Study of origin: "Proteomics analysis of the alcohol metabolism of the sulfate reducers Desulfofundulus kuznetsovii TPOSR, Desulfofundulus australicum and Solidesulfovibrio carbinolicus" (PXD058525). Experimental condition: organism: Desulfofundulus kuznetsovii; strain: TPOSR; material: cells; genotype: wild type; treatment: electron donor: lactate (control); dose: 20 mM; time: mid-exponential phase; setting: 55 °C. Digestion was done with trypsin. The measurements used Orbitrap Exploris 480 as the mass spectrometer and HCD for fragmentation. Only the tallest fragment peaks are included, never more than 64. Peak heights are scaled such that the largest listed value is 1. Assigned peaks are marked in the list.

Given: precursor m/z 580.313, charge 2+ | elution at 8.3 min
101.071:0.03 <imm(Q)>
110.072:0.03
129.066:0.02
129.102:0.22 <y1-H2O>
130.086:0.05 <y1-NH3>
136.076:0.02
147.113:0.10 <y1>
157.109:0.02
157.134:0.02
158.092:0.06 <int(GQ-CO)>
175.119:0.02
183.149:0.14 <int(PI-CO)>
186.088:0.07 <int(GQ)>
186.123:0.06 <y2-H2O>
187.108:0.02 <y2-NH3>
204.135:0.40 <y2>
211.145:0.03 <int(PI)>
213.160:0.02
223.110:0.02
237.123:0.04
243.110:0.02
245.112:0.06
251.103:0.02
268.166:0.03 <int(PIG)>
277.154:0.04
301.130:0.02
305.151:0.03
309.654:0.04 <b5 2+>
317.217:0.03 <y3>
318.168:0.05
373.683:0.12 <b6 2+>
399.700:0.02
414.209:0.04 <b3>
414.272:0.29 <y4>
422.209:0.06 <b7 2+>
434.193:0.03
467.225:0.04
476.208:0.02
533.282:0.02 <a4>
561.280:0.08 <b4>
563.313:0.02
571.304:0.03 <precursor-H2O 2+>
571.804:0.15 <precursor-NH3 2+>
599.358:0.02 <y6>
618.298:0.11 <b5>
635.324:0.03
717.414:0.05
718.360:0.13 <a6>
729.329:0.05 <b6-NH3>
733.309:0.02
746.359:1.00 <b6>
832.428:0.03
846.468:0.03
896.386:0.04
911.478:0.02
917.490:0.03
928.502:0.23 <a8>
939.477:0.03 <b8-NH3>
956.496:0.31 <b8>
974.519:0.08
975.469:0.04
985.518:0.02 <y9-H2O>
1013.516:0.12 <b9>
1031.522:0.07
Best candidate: REQFGQPIGK (high, 99%)
PTMs: none
Chemical formula: C51H82N16O15
Bond coverage: 7 of 9
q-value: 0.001
Measured neutral mass: 1158.611 Da
Termini: one end was not made by the enzyme
Residues whose order the peaks leave open: R1-Q3